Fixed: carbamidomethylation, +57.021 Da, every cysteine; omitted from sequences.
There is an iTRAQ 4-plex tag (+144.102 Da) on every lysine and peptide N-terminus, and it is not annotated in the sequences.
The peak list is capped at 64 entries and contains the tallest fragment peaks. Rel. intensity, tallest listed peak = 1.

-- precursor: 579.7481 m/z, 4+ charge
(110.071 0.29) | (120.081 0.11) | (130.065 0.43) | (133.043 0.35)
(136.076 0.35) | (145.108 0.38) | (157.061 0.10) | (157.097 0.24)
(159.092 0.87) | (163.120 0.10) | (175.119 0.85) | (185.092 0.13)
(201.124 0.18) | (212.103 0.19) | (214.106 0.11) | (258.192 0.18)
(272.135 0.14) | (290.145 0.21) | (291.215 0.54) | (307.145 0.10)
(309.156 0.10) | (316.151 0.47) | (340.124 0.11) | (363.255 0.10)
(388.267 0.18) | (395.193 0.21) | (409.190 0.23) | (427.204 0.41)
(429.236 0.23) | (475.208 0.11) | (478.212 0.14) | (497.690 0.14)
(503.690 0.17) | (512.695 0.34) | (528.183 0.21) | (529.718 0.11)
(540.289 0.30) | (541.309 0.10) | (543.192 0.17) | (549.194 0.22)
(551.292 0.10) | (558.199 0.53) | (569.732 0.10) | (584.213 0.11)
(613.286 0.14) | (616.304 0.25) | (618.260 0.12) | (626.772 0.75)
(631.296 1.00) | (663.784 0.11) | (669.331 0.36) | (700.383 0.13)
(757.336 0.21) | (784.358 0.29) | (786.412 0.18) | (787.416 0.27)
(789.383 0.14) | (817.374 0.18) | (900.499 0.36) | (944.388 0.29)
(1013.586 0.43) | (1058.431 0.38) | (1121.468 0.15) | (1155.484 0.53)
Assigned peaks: 110.071: imm(H); 120.081: imm(F); 133.043: imm(C(cam)); 145.108: tag ion; 157.097: int(SP-28); 159.092: imm(W); 175.119: y1; 185.092: int(SP); 212.103: int(PN); 214.106: y3^2; 272.135: y2-18; 290.145: y2; 307.145: b4-18^2; 309.156: int(PPN); 316.151: b4^2; 340.124: int(HSD); 409.190: b5^2; 427.204: y3; 429.236: b2; 529.718: y8^2; 540.289: y4; 569.732: y9-17^2; 584.213: int(PPNCD); 613.286: b4-18; 618.260: y10-17^2; 626.772: y10^2; 631.296: b4; 669.331: y5; 784.358: y6; 789.383: a5; 817.374: b5; 944.388: y7; 1058.431: y8; 1155.484: y9
Peptide call: FHSDWCSPPNCDEIHDR
Conf.: firm, 99%
Calculated monoisotopic mass: 2314.9606 Da
Precursor mass error: +1.2 ppm
Matched intensity: 61%
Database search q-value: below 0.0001
Protein's organism: Mus musculus

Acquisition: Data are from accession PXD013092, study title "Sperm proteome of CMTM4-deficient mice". The sample comes from Mus musculus. The sample: material: sperm; itraq mix: Cmtm4 knockout and wild type. The proteins were cleaved with trypsin. MS used: Q Exactive.